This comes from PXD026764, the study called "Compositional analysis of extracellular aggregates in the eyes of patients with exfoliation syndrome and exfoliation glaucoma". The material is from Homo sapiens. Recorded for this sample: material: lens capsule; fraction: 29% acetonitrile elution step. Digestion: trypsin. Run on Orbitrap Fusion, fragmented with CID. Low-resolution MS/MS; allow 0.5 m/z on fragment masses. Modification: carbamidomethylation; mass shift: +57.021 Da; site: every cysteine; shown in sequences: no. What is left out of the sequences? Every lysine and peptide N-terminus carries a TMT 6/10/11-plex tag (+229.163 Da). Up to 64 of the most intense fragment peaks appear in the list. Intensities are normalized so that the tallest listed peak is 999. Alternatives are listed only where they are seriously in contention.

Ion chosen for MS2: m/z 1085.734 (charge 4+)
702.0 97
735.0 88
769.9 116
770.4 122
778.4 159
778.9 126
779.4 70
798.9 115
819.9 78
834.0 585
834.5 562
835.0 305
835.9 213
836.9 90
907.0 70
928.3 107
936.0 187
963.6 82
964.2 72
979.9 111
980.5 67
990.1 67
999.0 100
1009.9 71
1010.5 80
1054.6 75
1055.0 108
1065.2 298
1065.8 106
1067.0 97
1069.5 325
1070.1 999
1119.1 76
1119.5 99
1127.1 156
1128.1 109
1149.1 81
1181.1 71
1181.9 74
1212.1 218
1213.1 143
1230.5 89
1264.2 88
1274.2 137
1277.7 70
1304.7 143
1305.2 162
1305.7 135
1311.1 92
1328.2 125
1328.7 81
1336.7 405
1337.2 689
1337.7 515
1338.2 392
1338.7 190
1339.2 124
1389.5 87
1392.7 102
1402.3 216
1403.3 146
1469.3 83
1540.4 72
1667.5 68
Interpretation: QYWEYQFQHQPSQEECEGSSLSAVFEHFAM(ox)MQR
ID confidence: low, 55%
Other possibilities: QYWEYQFQHQPSQEECEGSSLSAVFEHFAMM(ox)QR (low, 40%)
Protein's organism: Homo sapiens
Annotated peaks (best match): y6 = 798.9, y7 = 936.0, y8 = 1065.2, y9 = 1212.1, y10 = 1311.1, y12²⁺ = 735.0, y16²⁺ = 907.0, y23²⁺ = 1337.2, y25³⁺ = 979.9, b6 = 1127.1, b7 = 1274.2, b8 = 1402.3, b9²⁺ = 769.9, b10 = 1667.5, b10²⁺ = 834.0, b13²⁺ = 990.1, b14²⁺ = 1054.6, b15²⁺ = 1119.1, b17²⁺ = 1264.2, y12 or y25²⁺ = 1469.3, b6 13C = 1128.1, y9 13C = 1213.1, b8 13C = 1403.3